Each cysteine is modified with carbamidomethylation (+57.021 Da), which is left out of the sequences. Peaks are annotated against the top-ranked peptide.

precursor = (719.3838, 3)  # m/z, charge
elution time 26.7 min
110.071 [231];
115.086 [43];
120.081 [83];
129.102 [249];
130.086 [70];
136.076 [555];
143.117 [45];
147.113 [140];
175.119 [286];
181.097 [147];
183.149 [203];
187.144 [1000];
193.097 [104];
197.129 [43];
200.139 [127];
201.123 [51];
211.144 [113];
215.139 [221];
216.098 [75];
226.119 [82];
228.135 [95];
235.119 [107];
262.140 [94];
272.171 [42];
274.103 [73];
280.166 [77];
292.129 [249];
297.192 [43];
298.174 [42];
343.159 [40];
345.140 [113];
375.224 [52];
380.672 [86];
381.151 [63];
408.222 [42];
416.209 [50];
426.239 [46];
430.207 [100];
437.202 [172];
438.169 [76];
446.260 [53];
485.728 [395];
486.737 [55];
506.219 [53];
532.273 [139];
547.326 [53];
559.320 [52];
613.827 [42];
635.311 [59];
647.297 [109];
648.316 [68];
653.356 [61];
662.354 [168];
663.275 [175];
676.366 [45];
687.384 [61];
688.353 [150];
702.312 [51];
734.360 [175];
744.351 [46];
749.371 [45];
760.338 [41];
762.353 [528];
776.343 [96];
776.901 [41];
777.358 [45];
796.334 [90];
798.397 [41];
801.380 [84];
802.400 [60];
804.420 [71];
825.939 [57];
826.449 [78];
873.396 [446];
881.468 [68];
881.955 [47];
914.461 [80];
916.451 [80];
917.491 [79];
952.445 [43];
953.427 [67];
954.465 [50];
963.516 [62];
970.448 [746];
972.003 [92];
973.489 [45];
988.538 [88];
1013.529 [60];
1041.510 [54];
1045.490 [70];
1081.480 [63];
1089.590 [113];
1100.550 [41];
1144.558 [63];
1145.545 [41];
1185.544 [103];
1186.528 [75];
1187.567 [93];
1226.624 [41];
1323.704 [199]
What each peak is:
147.113 → y1 +K
547.326 → y5
676.366 → y6 +E
804.420 → y7 +Q
917.491 → y8 +I
988.538 → y9 +A
1089.590 → y10 +T
613.827 → y11^2 +H
1323.704 → y12 +P
662.354 → y12^2
825.939 → y15^2 +VDL
215.139 → b2 +TI
129.102 → y1-H2O
130.086 → y1-NH3
653.356 → y12-H2O^2
881.468 → y16-NH3^2
197.129 → b2-H2O
187.144 → a2
343.159 → int QVD
110.071 → imm. H
136.076 → imm. Y
Possible identities:
1. TIYQVDLPHTAIQEASNKK	0.99
Modifications: none | Formula: C95H154N26O31 | Monoisotopic mass: 2155.1273 Da | Precursor error: +1.0 ppm | Intensity explained: 30% | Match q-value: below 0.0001 | From protein: Pleckstrin homology domain-containing family M member 2 (PLEKHM2, Q8IWE5) | Measured neutral mass: 2155.130 Da
Probably mixed in: GGEHGPQVPLSQPPEDELDR (3+), giving y1 175.119, b4 381.151, b5 438.169, y4 532.273, y5 647.297, b8 762.353, y6 776.343, y7 873.396, y8 970.448, y10 1185.544

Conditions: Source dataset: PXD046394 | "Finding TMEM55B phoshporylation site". Material from Homo sapiens was analysed. Experimental condition: strain: U2OS; material: cells; genotype: TMEM55B wild type-GFP expression (adenovirus); treatment: sodium arsenite; dose: 300 µM; time: 2 h; extract: GFP pull-down, gel band, chymotrypsin digest. Instrument: Orbitrap Fusion Lumos, HCD.